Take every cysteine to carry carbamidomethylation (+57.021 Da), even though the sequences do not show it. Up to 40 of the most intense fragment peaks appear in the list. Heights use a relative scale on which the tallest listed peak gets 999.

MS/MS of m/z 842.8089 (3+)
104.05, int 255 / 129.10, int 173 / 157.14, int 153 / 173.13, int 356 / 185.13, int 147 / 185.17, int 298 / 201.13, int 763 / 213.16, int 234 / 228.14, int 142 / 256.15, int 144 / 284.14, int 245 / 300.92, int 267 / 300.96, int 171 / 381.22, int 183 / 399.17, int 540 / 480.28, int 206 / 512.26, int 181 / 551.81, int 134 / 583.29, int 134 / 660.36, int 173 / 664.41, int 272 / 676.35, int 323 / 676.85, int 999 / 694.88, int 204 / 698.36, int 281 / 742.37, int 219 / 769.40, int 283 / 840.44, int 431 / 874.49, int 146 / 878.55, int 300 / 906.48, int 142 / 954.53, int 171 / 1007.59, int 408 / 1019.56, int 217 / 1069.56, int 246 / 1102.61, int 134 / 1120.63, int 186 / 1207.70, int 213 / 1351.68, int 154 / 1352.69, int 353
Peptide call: LVDSPHVSALTQASLETLAIVAYK
Confidence in the match: 0.90
Alternatives: none
PTMs: none
Share of listed intensity explained: 33%
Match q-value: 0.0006
Precursor neutral mass: 2525.405 Da
Order not shown by the fragments: L1-V2, D3-A9, Q12-A13, S14-L15, T17-L18, A19-I20, A22-K24
Annotated peaks: 129.10 [y1-18]; 185.17 [a2]; 213.16 [b2]; 381.22 [y3]; 480.28 [y4]; 551.81 [b11-18^2+]; 660.36 [b13^2+]; 664.41 [y6]; 694.88 [b14-18^2+]; 878.55 [y8]; 906.48 [b9]; 1007.59 [y9]; 1019.56 [b10]; 1102.61 [b11-18]; 1120.63 [b11]; 1207.70 [y11]

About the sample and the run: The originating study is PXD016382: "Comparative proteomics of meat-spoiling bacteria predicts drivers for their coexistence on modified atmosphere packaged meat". Digestion of the proteins employed trypsin. Spectra were recorded on Q Exactive HF-X using HCD fragmentation.